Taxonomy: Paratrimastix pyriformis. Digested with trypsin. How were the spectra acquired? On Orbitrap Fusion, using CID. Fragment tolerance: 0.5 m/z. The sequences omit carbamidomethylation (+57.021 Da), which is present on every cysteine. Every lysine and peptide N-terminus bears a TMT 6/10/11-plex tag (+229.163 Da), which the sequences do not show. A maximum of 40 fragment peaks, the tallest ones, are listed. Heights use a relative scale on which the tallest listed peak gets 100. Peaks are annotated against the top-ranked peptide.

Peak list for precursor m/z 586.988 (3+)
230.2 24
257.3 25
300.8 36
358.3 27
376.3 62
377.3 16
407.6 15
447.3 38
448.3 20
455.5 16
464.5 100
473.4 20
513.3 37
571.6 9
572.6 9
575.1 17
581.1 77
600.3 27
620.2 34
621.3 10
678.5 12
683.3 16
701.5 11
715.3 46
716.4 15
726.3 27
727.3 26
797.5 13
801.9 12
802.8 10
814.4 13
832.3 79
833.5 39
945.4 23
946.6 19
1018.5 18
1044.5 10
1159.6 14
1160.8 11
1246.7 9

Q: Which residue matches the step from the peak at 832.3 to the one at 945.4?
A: The observed gap, 113.1, agrees with the residue mass of leucine or isoleucine (L/I), 113.1.

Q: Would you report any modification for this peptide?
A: No modification to report.

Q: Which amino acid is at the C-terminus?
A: Lysine (K).

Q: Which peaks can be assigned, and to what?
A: {"376.3": "y1", "513.3": "y2", "257.3": "y2²⁺", "600.3": "y3", "300.8": "y3²⁺", "715.3": "y4", "814.4": "y5", "464.5": "y6²⁺", "620.2": "b4", "832.3": "b6", "945.4": "b7", "473.4": "b7²⁺", "1044.5": "b8", "1159.6": "b9", "1246.7": "b10", "683.3": "b11-H2O²⁺", "407.6": "y5²⁺ or b6-H2O²⁺", "581.1": "precursor-H2O³⁺", "377.3": "y1 M+1", "621.3": "b4 M+1", "716.4": "y4 M+1", "833.5": "b6 M+1", "1160.8": "b9 M+1"}

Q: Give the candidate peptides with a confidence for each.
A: MGTTPDIVDSHK
Certainty: 99%